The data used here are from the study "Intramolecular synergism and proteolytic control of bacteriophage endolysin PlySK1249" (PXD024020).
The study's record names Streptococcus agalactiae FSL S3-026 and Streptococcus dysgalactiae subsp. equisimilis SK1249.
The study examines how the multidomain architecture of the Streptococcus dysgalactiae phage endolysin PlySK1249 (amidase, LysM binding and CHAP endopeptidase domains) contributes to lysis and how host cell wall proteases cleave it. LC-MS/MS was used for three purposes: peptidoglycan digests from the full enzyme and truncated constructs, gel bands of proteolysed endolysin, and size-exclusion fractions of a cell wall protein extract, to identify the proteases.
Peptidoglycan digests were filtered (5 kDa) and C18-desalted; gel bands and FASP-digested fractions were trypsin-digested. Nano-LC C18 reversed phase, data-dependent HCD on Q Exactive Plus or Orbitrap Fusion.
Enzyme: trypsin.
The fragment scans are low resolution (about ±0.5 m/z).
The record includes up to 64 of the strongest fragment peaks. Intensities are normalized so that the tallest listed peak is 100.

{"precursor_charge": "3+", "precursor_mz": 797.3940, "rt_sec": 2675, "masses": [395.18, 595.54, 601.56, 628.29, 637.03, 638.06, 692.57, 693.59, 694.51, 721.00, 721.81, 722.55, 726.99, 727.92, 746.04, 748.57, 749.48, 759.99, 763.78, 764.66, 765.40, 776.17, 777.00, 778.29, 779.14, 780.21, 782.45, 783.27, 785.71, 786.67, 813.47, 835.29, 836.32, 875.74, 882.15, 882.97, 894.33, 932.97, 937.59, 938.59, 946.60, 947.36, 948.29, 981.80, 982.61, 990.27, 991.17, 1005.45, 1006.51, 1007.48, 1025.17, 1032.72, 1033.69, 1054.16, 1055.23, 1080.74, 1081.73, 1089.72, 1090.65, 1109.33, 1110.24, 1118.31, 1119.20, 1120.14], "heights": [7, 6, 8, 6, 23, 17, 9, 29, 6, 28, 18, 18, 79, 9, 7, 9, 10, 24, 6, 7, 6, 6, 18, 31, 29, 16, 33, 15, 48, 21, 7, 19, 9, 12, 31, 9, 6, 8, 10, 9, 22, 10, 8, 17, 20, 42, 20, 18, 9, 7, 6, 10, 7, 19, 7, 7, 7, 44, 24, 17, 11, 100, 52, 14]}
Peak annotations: 778.29 is y6, 835.29 is y7, 1005.45 is y9, 595.54 is y11^2, 692.57 is y13^2, 813.47 is y15^2, 882.15 is y16^2, 946.60 is y17^2, 1032.72 is y19^2, 1089.72 is y20^2, 726.99 is y20^3, 628.29 is b6, 765.40 is b7, 894.33 is b8, 601.56 is b11^2, 637.03 is b12^2, 693.59 is b13^2, 875.74 is b17^2, 932.97 is b18^2, 990.27 is b19^2, 1054.16 is b20^2, 395.18 is y3-17, 1118.31 is b21^2 or y10, 836.32 is y7 M+1, 1006.51 is y9 M+1
Possible sequences:
1. IVNTAEHELGHALGLGHNDQQH (99%)
Mods: none
Molecular formula: C101H156N34O34
Monoisotopic mass: 2389.1523 Da
Mass error: +3.3 ppm
Intensity explained: 48%
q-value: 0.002
Observed mass: 2389.160 Da